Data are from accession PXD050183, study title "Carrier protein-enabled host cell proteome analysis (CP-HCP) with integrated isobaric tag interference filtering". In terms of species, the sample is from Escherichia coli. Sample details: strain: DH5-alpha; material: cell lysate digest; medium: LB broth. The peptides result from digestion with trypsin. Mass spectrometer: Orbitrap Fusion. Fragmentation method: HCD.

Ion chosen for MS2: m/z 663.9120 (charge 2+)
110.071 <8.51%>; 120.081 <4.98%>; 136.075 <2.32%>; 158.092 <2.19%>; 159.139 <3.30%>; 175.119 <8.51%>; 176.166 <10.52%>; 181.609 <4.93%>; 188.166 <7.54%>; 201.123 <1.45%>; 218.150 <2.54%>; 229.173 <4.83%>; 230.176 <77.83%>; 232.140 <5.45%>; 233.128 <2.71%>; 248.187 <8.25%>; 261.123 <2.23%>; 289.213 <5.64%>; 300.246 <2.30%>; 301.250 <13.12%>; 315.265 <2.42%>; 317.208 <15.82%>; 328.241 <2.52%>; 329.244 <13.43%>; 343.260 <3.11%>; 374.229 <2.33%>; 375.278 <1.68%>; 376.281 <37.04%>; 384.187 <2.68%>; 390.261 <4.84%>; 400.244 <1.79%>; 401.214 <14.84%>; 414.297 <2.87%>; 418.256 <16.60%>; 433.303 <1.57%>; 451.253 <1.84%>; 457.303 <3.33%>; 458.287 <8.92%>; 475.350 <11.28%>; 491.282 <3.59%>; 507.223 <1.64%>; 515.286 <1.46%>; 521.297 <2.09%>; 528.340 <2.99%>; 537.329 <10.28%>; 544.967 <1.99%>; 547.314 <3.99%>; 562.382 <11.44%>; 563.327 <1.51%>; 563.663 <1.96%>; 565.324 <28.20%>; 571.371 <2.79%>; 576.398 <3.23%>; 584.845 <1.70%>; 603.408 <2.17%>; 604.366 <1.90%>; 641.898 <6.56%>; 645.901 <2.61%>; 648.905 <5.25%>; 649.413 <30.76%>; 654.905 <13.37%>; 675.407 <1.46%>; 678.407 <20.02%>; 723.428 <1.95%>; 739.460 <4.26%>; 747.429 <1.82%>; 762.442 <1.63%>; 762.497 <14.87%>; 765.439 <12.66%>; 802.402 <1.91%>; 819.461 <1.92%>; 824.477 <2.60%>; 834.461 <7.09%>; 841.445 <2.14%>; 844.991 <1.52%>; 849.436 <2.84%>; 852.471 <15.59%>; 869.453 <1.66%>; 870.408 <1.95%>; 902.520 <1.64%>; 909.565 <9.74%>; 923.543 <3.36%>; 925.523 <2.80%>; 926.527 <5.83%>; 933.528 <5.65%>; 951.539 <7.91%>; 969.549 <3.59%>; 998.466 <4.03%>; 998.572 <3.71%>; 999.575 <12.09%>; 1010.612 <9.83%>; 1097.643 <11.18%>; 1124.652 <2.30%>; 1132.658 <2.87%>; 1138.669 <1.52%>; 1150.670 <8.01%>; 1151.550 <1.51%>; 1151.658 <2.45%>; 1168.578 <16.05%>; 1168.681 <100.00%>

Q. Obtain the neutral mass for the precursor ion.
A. 1325.809 Da = 2 × (m/z − 1.00728).

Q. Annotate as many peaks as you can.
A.
376.281 y1 +K(+229.16)
475.350 y2 +V
562.382 y3 +S
649.413 y4 +S
762.497 y5 +I
909.565 y6 +F
1010.612 y7 +T
317.208 b1 +(+229.16)-S
418.256 b2 +T
565.324 b3 +F
678.407 b4 +I
765.439 b5 +S
852.471 b6 +S
951.539 b7 +V
400.244 b2-18
547.314 b3-18
747.429 b5-18
834.461 b6-18
933.528 b7-18
289.213 a1
390.261 a2
537.329 a3
824.477 a6
923.543 a7
654.905 parent-18^2+
120.081 immonium F

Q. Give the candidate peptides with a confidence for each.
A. (+229.16)-STFISSVK(+229.16)
Estimated probability: 0.99

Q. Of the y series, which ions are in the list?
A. y1, y2, y3, y4, y5, y6 and y7.

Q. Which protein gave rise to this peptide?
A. Maltose operon periplasmic protein (malM, P03841), residues 296 to 303.

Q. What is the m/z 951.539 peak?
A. Peak at m/z 951.539, assigned b7: the first 7 residues (STFISSV), charge 1+.